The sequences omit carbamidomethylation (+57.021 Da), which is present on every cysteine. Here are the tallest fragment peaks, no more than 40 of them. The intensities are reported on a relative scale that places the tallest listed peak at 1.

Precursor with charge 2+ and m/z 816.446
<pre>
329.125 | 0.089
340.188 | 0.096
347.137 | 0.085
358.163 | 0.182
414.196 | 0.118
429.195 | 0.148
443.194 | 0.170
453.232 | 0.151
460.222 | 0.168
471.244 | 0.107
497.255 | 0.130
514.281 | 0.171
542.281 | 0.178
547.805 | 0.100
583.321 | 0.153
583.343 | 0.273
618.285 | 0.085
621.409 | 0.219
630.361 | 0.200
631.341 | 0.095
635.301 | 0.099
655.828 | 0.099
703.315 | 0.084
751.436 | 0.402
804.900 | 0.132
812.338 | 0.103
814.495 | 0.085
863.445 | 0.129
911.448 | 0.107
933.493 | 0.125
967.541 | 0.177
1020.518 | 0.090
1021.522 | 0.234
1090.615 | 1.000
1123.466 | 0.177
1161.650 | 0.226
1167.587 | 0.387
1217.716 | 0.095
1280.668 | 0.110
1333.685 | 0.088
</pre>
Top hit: EDLLAPEIPAPPEIK
Estimated confidence: high, 90%
Formula: C75H122N16O24
Monoisotopic mass: 1630.8818 Da
Share of listed intensity explained: 40%
Order not shown by the fragments: E1-L3, P6-I8, P9-A10, P11-K15
Annotation:
  340.188 int. PEI
  358.163 b_3
  453.232 b_4-H2O
  471.244 b_4
  542.281 b_5
  583.343 y_5
  751.436 y_7
  863.445 b_8-H2O
  1090.615 y_10
  1161.650 y_11

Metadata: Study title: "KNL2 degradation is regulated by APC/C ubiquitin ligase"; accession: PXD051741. The sample is from Arabidopsis thaliana. Sample conditions: extract: IgG bead affinity purification, in-gel tryptic digest. Proteolytic enzyme: trypsin. The mass spectrometer used for acquisition was maXis.